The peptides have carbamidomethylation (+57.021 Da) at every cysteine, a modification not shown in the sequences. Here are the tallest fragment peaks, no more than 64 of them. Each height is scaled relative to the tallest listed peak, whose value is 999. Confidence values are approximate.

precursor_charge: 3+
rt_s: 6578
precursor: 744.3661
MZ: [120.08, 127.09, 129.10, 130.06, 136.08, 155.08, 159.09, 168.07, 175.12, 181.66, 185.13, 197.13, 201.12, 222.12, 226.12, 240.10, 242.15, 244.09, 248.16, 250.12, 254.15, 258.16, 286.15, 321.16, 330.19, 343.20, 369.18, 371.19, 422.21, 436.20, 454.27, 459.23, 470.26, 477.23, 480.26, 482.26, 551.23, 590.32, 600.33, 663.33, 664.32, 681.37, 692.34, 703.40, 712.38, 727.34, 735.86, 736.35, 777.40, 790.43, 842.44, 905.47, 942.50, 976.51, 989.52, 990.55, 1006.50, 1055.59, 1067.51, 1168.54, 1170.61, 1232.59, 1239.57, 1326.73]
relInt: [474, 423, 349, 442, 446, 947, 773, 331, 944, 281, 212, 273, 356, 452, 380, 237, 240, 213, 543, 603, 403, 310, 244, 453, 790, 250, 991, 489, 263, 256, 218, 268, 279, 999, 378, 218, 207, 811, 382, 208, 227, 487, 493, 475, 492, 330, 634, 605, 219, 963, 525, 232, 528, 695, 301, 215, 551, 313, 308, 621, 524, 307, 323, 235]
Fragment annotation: 248.16 y2 | 477.23 y5 | 590.32 y6 | 703.40 y7 | 790.43 y8 | 976.51 y9 | 242.15 b3 | 371.19 b4 | 470.26 b5 | 129.10 y1-18 | 343.20 y7-18(2+) | 244.09 internal ADG | 159.09 imm(W)
Best match: AGIEVTDTADGPQWSLLGGDTK (high)
Mods: none
Calculated mass: 2230.0754 Da
Cleavages seen: 9 of 21
Protein's organism: Mycobacterium tuberculosis
Precursor neutral mass: 2230.076 Da

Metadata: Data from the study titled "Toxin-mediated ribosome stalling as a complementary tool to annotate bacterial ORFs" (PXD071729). Source species: Mycobacterium tuberculosis H37Rv. The enzyme used for digestion was trypsin. Recorded on Orbitrap Eclipse.